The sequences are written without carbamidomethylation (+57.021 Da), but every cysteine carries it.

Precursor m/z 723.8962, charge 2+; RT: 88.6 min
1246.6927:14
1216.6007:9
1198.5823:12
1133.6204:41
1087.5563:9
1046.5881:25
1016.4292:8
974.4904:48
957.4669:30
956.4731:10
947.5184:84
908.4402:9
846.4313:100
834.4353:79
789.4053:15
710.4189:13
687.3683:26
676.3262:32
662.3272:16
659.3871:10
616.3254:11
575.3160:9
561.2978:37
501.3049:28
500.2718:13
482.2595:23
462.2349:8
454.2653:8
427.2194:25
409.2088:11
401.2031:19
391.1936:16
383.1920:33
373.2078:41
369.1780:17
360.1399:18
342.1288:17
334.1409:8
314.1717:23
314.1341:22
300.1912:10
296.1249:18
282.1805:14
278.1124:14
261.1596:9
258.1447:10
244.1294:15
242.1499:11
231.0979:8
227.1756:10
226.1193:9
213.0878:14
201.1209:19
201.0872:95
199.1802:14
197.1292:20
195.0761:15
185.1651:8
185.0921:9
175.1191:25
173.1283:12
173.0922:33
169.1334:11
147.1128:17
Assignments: y1 = 147.1128, a2 = 173.0922, b2 = 201.0872, internal DK = 244.1294, y2-H2O = 258.1447, internal IF = 261.1596, internal LSV-H2O = 282.1805, internal LSV = 300.1912, b3 = 314.1717, internal FAD = 334.1409, y3 = 373.2078, b4-H2O = 383.1920, b4 = 401.2031, y7-NH3^2+ = 409.2088, internal FADK = 462.2349, b5-H2O = 482.2595, b5 = 500.2718, y4 = 501.3049, y5 = 616.3254, y6 = 687.3683, y7 = 834.4353, y8 = 947.5184, y9 = 1046.5881, y10 = 1133.6204, y11 = 1246.6927
Proposed sequence: AELSVIFADKPEK (99%)
Modified residues: none
Molecular formula: C66H107N15O21
Calculated mass: 1445.7766 Da
Precursor error: +0.9 ppm
Backbone bonds with an ion: 10 of 12
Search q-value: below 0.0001
Measured neutral mass: 1445.778 Da
Order not shown by the fragments: A1-E2, P11-E12

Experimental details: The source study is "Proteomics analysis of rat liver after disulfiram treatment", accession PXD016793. The sample was taken from Rattus norvegicus. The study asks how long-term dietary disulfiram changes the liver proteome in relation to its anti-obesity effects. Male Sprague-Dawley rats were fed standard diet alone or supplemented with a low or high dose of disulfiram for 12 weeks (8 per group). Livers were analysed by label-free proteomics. Conditions of this sample: strain: Sprague-Dawley; material: liver; treatment: disulfiram; dose: 100 mg/kg body weight; medium: standard diet; time: 12 weeks. Proteolysis: trypsin. Instrument: Q Exactive (fragmentation by HCD).